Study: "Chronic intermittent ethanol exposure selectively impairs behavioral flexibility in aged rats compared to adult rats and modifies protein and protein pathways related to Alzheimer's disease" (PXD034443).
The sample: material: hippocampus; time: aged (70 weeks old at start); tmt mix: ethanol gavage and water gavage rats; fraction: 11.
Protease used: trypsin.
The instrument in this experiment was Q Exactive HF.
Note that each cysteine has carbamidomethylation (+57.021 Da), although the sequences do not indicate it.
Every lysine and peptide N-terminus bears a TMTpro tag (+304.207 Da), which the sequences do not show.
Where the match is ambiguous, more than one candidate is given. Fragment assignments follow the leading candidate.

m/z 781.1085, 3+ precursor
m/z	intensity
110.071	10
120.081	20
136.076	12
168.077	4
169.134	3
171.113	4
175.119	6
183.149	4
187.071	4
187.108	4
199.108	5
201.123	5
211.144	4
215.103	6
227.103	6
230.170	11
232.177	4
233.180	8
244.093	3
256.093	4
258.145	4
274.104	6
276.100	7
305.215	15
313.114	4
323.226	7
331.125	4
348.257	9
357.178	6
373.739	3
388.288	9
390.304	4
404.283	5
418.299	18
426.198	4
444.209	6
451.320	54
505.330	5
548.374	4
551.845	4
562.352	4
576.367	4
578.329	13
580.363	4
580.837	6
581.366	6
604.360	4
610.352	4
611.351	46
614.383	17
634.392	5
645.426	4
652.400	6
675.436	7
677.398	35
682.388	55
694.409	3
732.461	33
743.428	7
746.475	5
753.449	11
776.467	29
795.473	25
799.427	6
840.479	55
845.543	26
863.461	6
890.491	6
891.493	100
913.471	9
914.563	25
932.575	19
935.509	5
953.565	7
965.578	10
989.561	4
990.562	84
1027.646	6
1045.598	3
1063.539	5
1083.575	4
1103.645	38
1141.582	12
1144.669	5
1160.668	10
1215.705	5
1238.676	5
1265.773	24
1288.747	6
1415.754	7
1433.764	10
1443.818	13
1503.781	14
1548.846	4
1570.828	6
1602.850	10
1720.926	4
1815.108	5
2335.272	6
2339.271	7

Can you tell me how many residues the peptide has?
16 residues.

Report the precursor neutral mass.
Applying (m/z − 1.00728) × 3 yields 2340.304 Da.

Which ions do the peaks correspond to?
171.11: internal IG
187.07: internal EG
187.11: internal VD-CO
215.10: internal VD
256.09: internal GSE-H2O
258.15: internal IGS
274.10: internal GSE
305.22: intact tag
331.13: internal GSEG
390.30: a1
418.30: b1
451.32: y1
578.33: b2
611.35: y2
677.40: b3
682.39: y3
776.47: b4
795.47: y4
891.49: b5
965.58: y6
990.56: b6
1103.65: b7
1160.67: b8
1238.68: y9
1415.75: b11-H2O
1433.76: b11

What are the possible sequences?
LCVVDVIGSEGLLACK (prob. 99%)
Apparently also in the isolation window: VTQVLSLGADVLPEYK, 3+, precursor 780.79. Ions: b2 505.33, y2 614.38, b4 732.46, y3 743.43, y4 840.48, b5 845.54, b6 932.58, y5 953.57, b10 1288.75